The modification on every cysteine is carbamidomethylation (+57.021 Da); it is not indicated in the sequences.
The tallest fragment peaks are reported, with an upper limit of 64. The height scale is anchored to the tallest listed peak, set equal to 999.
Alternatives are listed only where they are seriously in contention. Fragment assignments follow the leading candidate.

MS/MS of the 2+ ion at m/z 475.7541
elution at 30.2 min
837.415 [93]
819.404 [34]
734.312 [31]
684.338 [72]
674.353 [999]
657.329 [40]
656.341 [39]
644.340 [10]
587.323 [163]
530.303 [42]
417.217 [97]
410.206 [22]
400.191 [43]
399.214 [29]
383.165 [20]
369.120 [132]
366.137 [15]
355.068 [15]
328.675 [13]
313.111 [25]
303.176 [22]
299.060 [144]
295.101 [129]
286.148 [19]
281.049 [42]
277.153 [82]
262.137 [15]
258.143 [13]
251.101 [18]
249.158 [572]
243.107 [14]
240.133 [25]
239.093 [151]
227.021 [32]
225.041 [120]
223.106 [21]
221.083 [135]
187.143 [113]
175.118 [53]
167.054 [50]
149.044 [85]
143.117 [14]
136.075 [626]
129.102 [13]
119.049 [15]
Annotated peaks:
136.075,imm(Y)
175.118,y1
223.106,int(YS-CO)
240.133,int(SGL-H2O)
243.107,int(NQ)
249.158,a2
251.101,int(YS)
258.143,int(SGL)
277.153,b2
286.148,y2-NH3
303.176,y2
328.675,y6-H2O²⁺
400.191,y3-NH3
410.206,y7-H2O²⁺
417.217,y3
530.303,y4
587.323,y5
656.341,y6-H2O
657.329,y6-NH3
674.353,y6
819.404,y7-H2O
837.415,y7
Top hit: LYSGLNQR, high
Precursor error: -4.7 ppm; Bond coverage: 7 of 7; Source protein: T-cell surface glycoprotein CD3 epsilon chain (CD3E, P07766); Observed mass: 949.494 Da; Residues whose order the peaks leave open: none

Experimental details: Source organism: Homo sapiens. Note that fragmentation was by HCD.